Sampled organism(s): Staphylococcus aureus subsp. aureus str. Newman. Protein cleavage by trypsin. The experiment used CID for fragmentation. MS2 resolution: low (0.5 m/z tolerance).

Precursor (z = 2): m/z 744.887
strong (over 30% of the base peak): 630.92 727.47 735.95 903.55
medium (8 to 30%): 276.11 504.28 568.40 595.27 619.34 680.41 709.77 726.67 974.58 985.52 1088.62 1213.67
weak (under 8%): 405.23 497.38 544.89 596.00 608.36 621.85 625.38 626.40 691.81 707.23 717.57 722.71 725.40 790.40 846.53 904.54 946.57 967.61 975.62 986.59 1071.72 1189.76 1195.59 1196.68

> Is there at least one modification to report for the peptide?
No, there is none to report.

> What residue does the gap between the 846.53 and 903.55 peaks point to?
It works out to 57.02, which fits glycine (G) (residue mass 57.02).

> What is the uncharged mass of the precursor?
The calculation (m/z − 1.00728) × 2 returns 1487.759 Da.

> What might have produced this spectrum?
EVATNAGVKDVETR
Est. probability: 99%

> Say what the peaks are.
[(276.11, "y2"), (405.23, "y3"), (497.38, "b5-H2O"), (504.28, "y4"), (544.89, "y10²⁺"), (568.40, "b6-H2O"), (595.27, "y11²⁺"), (619.34, "y5"), (621.85, "y12-H2O²⁺"), (625.38, "b7-H2O"), (630.92, "y12²⁺"), (680.41, "y13²⁺"), (725.40, "b8-NH3"), (735.95, "parent-H2O²⁺"), (846.53, "y7"), (903.55, "y8"), (904.54, "y8 M+1"), (967.61, "b10-H2O"), (974.58, "y9"), (975.62, "y9 M+1"), (985.52, "b10"), (986.59, "b10 M+1"), (1071.72, "y10-NH3"), (1088.62, "y10"), (1189.76, "y11"), (1195.59, "b12-H2O"), (1213.67, "b12")]

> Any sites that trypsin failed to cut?
1 found, after K9.